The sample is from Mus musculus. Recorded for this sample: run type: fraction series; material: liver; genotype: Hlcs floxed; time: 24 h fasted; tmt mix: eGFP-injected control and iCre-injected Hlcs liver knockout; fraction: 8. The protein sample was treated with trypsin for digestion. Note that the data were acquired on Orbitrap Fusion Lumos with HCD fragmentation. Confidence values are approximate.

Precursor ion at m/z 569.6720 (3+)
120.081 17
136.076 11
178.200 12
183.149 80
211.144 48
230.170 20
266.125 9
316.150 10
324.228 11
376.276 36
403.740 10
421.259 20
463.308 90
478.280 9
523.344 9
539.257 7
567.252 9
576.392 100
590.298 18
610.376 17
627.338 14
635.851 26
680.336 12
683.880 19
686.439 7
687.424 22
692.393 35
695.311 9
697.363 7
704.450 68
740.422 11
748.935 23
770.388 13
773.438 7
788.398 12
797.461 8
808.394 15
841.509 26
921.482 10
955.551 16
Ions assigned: 376.276 y(1), 463.308 y(2), 576.392 y(3), 704.450 y(4), 841.509 y(5), 421.259 y(5) 2+, 955.551 y(6), 478.280 y(6) 2+, 635.851 y(9) 2+, 692.393 y(10) 2+, 748.935 y(11) 2+, 797.461 y(12) 2+, 211.144 b(2), 324.228 b(3), 686.439 y(4)-H2O, 687.424 y(4)-NH3, 627.338 y(9)-NH3 2+, 683.880 y(10)-NH3 2+, 740.422 y(11)-NH3 2+, 183.149 a(2), 266.125 int HQ, 316.150 int LSD, 230.170 intact tag
Interpretation: IPLLSDLNHQISK(+229.16)
Posterior probability: 0.99
Other candidates: none close
Monoisotopic mass: 1705.9930 Da | Error: +0.7 ppm | Bond coverage: 10 of 12 | Taxon: Mus musculus | Observed mass: 1705.994 Da | Residues whose order the peaks leave open: S5-L7